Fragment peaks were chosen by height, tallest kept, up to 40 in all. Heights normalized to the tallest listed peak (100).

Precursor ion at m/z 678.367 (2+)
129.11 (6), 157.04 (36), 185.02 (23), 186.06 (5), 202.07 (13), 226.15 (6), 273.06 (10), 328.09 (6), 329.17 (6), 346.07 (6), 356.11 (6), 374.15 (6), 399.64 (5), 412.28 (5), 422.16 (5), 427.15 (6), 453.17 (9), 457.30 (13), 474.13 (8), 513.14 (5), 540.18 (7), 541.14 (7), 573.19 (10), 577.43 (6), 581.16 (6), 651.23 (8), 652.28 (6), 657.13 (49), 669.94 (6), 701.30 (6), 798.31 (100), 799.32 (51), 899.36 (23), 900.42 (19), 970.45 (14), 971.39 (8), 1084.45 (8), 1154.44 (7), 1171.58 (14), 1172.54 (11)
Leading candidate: ALSNATPQVQQAK (prob. 99%)
Modified residues: none; Elemental formula: C57H98N18O20; Monoisotopic mass: 1354.7205 Da; Matched intensity: 67%; Bond coverage: 9 of 12
Fragment assignments: 798.31: y7, 799.32: y7 M+1, 157.04: a2, 899.36: y8, 185.02: b2, 970.45: y9, 1171.58: y11, 457.30: b5, 1172.54: y11 M+1, 573.19: y5, 474.13: y4, 1084.45: y10, 971.39: y9 M+1, 541.14: b6-NH3, 1154.44: y11-NH3, 540.18: b6-H2O, 328.09: y3-H2O, 129.11: y1-H2O, 346.07: y3, 701.30: y6, 399.64: y7(2+)

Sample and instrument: Species of origin: Xenopus laevis. Experimental condition: material: egg extract; extract: biotinylated H3.3 N-terminal tail peptide pull-down, streptavidin beads. The protein sample was treated with trypsin for digestion. The measurements used Orbitrap Fusion as the mass spectrometer and HCD for fragmentation. Fragment masses are of low resolution, good to about 0.5 m/z.